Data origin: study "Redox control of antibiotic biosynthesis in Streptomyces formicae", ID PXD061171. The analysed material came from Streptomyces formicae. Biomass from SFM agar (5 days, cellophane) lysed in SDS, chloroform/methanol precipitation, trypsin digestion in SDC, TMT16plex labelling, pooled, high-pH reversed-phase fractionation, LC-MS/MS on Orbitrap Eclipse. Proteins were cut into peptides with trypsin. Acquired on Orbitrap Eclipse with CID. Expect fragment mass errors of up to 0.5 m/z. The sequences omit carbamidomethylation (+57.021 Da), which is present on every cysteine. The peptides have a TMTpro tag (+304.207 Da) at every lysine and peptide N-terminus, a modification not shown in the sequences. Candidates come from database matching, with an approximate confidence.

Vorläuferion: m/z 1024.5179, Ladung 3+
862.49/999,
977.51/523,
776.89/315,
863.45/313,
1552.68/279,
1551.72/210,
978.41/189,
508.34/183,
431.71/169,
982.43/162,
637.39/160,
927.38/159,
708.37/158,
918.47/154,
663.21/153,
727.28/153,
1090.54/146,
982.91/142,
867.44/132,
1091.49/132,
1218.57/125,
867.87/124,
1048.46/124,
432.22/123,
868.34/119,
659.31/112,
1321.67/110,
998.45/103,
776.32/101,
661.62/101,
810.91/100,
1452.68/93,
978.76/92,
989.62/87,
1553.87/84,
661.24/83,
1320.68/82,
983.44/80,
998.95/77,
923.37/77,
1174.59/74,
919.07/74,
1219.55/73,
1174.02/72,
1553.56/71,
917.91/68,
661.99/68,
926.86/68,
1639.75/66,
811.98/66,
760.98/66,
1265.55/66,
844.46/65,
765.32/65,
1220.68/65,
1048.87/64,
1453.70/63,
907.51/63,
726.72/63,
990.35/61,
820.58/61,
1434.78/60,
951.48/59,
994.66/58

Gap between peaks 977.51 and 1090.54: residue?
A gap of 113.03 fits leucine or isoleucine (L/I), residue mass 113.08.

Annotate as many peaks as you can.
508.34: y2
637.39: y3
708.37: y4
765.32: y5
862.49: y6
431.71: y6^2
977.51: y7
1090.54: y8
1320.68: y10
760.98: y12^2
663.21: b4
907.51: b6
1321.67: b10
1452.68: b11
1551.72: b12
776.32: b12^2
927.38: b15^2
1048.46: b17^2
1218.57: b21^2
844.46: y6-H2O
1434.78: b11-H2O
917.91: b15-H2O^2
982.43: b16-H2O^2
810.91: y13^2 or b13-H2O^2
863.45: y6 13C
978.41: y7 13C
1453.70: b11 13C

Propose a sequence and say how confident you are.
DGADPFLDEGMVSLTELDPGAEGK, probability 99%

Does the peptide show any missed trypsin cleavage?
None present.

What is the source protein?
Iron-dependent repressor IdeR/DtxR (KY5_3571, A0A291QA65), residues 142 to 165.

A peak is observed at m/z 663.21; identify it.
m/z 663.21 corresponds to b4, i.e. the first 4 residues (DGAD), charge 1+.

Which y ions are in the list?
y2, y3, y4, y5, y6, y7, y8, y10 and y12.